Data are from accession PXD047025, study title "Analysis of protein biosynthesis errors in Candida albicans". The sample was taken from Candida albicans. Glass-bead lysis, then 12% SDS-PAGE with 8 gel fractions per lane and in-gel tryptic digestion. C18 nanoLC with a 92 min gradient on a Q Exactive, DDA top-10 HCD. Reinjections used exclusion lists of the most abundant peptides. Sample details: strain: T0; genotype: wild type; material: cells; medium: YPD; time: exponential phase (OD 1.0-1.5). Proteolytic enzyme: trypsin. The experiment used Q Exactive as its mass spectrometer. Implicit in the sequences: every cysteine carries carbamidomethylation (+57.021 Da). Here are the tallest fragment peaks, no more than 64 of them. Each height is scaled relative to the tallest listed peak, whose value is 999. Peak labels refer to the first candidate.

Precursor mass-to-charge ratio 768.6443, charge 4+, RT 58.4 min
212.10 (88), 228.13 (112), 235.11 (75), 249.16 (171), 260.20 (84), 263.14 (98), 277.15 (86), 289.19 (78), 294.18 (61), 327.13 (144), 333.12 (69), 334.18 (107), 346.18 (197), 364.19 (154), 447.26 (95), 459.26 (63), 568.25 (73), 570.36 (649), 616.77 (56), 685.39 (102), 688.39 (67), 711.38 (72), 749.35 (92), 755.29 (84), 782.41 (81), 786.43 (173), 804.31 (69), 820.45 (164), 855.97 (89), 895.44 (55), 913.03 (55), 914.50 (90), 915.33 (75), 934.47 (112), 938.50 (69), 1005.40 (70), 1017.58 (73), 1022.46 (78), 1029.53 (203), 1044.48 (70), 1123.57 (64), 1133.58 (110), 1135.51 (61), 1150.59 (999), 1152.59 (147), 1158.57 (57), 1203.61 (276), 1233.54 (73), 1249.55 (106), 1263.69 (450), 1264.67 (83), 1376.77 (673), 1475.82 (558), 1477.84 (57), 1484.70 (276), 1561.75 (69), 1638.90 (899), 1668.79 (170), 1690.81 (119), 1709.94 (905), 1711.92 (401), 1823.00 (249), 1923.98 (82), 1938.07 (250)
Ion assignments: y(3) +AAK 289.19; y(7) 782.41; y(10) +PDR 1150.59; y(11) +I 1263.69; y(12) +I 1376.77; y(13) +V 1475.82; y(14) +Y 1638.90; y(15) +A 1709.94; y(16) +I 1823.00; b(10) 1135.51; b(11) +N 1249.55; y(10)-17 1133.58; b(7)-17 804.31; b(9)-17 1005.40; int(NL) 228.13; int(AY) 235.11; int(YV) 263.14; int(AYV) 334.18; int(IAYV) 447.26
ID: FTNNTNESNLNIAYVIIPDREHNLAAK [good]
Modified residues: none | Elemental formula: C134H211N39O44 | Theoretical neutral mass: 3070.5472 Da | Share of listed intensity explained: 50% | Backbone bonds with an ion: 10 of 26 | From protein: Uncharacterized protein (CAALFM_C208200WA, A0A1D8PI34) | Residues: 67-93 | Organism: Candida albicans | Precursor neutral mass: 3070.548 Da